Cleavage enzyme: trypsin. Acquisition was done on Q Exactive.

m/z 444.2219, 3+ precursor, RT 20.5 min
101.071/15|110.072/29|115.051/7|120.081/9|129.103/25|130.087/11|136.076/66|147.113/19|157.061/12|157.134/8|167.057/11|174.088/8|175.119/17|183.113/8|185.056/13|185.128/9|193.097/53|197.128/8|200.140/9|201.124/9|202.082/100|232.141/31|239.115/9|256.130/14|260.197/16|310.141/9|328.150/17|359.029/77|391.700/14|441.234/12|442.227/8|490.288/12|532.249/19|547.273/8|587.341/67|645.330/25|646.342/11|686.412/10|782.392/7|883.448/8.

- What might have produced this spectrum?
  1. GYQVTHLNADGR	very high

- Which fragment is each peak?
  175.119: y1, 232.141: y2, 174.088: y3^2+, 532.249: y5, 645.330: y6, 782.392: y7, 391.700: y7^2+, 883.448: y8, 442.227: y8^2+, 547.273: y10-17^2+, 193.097: a2, 101.071: Q immonium, 110.072: H immonium, 136.076: Y immonium

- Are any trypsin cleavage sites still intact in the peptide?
  Zero.

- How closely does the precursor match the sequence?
  The error is +1.0 ppm, given a calculated m/z of 444.2215.

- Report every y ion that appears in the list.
  y1, y2, y3, y5, y6, y7 and y8.